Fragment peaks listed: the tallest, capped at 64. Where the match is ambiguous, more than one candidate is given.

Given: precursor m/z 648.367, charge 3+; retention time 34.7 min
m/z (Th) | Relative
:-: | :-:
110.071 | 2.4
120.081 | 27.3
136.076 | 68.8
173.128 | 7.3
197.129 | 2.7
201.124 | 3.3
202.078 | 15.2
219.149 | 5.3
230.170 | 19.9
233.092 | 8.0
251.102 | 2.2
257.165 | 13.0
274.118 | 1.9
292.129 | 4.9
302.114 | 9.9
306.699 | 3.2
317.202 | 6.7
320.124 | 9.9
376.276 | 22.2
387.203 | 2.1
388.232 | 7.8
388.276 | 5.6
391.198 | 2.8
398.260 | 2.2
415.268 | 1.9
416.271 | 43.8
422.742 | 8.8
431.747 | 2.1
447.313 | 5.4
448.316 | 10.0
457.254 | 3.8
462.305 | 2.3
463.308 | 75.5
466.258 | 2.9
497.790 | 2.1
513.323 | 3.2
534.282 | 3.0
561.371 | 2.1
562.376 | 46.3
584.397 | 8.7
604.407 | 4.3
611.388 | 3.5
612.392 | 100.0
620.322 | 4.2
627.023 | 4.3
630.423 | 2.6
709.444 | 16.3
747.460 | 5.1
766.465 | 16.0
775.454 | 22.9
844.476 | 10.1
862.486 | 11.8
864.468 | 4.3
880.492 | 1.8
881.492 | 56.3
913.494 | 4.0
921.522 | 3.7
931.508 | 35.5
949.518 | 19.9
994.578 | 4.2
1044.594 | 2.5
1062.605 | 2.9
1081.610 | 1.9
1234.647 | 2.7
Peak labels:
376.276: y1 +K[TMT6plex]
463.308: y2 +S
562.376: y3 +V
709.444: y4 +F
766.465: y5 +G
881.492: y6 +N[Deamidated]
994.578: y7 +I
497.790: y7(2+)
1081.610: y8 +S
317.202: b1 +[TMT6plex]-S
416.271: b2 +V
513.323: b3 +P
612.392: b4 +V
775.454: b5 +Y
862.486: b6 +S
949.518: b7 +S
1062.605: b8 +I
1234.647: b10 +N[Deamidated]G
864.468: y6-NH3
398.260: b2-H2O
844.476: b6-H2O
931.508: b7-H2O
1044.594: b8-H2O
388.276: a2
584.397: a4
747.460: a5
921.522: a7
173.128: SI-CO internal
197.129: VP internal
201.124: SI internal
233.092: YS-H2O internal
251.102: YS internal
320.124: N[Deamidated]GF internal
391.198: GFVS internal
120.081: imm F
136.076: imm Y
230.170: intact tag
Top hit: [TMT6plex]-SVPVYSSIN[Deamidated]GFVSK[TMT6plex]
Assignment confidence: 0.99
Mods: a TMT 6/10/11-plex tag on the N-terminus, deamidation on N9 and a TMT 6/10/11-plex tag on K14
Calculated monoisotopic mass: 1942.0817 Da

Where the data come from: The sample was sourced from Chryseobacterium sp. P567. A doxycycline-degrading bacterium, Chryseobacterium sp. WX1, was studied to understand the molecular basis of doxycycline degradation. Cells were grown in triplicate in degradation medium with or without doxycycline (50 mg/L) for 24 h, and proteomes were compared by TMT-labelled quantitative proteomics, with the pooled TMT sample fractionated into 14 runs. Sample details: strain: WX1; material: cells; time: 24 h; medium: doxycycline degradation medium. The proteins underwent trypsin digestion. Instrument = Orbitrap Exploris 480; fragmentation = HCD.